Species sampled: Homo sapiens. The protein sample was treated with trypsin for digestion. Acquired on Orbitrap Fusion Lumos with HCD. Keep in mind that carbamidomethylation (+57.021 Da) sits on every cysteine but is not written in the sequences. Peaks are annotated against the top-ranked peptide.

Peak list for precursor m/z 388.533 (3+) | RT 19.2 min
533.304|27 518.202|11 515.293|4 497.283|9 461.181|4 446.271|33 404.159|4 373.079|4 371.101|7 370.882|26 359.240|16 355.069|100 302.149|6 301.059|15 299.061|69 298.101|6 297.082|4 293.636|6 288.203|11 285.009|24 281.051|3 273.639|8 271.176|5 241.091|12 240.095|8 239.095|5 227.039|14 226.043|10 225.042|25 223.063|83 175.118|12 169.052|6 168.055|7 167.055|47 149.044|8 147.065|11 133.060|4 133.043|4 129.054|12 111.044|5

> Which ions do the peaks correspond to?
y1 +R: 175.118
y2 +L: 288.203
y3 +A: 359.240
y4 +S: 446.271
y5 +S: 533.304
b3 +CK(+114.04)D: 518.202
y2-NH3: 271.176
y5-H2O: 515.293
a1: 133.043

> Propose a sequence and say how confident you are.
#1 CK(+114.04)DISSALR	very high, 99%